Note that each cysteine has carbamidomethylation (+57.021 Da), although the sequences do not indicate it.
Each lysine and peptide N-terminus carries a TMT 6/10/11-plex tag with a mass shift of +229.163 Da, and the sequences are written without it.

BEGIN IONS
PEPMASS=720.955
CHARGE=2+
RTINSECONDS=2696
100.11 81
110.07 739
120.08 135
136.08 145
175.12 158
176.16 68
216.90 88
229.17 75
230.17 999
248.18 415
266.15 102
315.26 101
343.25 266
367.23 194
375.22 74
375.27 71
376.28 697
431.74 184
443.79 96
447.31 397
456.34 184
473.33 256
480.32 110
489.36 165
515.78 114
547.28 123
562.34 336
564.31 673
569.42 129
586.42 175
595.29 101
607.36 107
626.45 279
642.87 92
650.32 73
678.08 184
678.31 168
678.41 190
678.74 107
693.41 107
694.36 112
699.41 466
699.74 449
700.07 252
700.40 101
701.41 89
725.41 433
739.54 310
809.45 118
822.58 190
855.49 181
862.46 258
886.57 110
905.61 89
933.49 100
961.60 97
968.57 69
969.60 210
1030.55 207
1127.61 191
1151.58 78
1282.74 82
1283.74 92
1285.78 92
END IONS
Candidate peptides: {"HLFLDLPK": "firm"}
Formula: C64[13C]8H115N13[15N]2O15
Share of listed intensity explained: 28%
Backbone bonds with an ion: 5 of 7
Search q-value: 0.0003
Source protein: Methionine--tRNA ligase, cytoplasmic (Mars1, D3Z941)
Protein positions: 451-458
Protein's organism: Rattus norvegicus
Observed mass: 1439.895 Da
Residues the ladder does not order: F3-D5
Peak annotations:
376.28 → y1
473.33 → y2
586.42 → y3
961.60 → y6
367.23 → b1
480.32 → b2
855.49 → b5
968.57 → b6
110.07 → imm H
120.08 → imm F
230.17 → whole tag

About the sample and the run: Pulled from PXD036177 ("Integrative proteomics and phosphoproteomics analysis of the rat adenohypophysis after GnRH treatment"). The analysed material came from Rattus norvegicus. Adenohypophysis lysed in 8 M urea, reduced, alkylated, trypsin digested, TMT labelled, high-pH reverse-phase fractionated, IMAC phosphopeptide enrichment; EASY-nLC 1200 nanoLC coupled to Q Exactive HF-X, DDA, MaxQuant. Digestion was done with trypsin. Fragmentation used: HCD.